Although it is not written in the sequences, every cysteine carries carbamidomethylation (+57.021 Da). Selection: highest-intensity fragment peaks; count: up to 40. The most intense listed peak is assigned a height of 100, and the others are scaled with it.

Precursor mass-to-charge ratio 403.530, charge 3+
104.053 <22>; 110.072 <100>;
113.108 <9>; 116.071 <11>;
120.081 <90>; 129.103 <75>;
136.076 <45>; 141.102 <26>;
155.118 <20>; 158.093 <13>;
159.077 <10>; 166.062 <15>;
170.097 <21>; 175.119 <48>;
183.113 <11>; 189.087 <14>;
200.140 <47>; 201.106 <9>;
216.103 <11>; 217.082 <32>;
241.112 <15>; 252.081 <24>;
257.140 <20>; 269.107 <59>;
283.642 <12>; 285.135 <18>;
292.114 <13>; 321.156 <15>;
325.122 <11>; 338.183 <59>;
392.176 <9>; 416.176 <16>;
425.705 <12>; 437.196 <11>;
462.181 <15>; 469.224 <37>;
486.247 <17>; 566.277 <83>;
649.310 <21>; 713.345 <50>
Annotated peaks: y1 +R at 175.12; y2 +Y at 338.18; y3 +M at 469.22; y4 +P at 566.28; y4^2+ at 283.64; y5 +F at 713.35; y6^2+ +H at 425.71; y1-NH3 at 158.09; y2-NH3 at 321.16; a2 at 200.14; int(MH-CO) at 241.11; int(HF-CO) at 257.14; int(MH) at 269.11; int(HF) at 285.14; int(MHF) at 416.18; Imm-M at 104.05; Imm-H at 110.07; Imm-F at 120.08; Imm-Y at 136.08
ID: NIMHFPMYR [very strong]
PTMs: none
Bond coverage: 6 of 8
Source protein: Clusterin (CLU, Q29482)
Precursor neutral mass: 1207.568 Da

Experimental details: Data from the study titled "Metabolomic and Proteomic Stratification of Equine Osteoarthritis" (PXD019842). This one is from Equus caballus. Conditions of this sample: material: synovial fluid; extract: ProteoMiner depleted. Proteins were digested with trypsin. Source instrument: Q Exactive.